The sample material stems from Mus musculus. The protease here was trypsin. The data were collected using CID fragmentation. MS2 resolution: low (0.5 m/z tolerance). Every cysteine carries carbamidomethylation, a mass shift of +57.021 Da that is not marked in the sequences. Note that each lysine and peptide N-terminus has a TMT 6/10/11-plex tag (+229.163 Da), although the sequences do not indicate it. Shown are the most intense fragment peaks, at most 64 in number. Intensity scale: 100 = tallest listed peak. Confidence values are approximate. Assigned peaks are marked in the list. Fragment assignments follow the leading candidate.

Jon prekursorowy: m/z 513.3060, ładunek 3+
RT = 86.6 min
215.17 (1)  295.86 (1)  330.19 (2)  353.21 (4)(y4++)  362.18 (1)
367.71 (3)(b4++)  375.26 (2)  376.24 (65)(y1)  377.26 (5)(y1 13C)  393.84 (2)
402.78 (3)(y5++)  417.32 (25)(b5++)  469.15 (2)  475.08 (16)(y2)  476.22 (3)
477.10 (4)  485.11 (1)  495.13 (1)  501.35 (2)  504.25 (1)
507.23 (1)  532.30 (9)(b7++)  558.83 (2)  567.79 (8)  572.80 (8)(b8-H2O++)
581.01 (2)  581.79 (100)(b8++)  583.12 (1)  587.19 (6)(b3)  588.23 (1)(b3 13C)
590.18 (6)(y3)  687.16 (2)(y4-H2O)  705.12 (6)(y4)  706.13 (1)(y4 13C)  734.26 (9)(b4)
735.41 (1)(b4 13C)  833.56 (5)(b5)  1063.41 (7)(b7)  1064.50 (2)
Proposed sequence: PFIFVDDVK
Certainty: very high
Molecular formula: C69[13C]8H118N12[15N]2O18; Calculated monoisotopic mass: 1536.8958 Da; Precursor mass error: +0.3 ppm; Intensity explained: 88%; From protein: Secernin-1 (Scrn1, Q9CZC8); Protein's organism: Mus musculus; Neutral mass: 1536.896 Da; Stretches of unproven order: P1-I3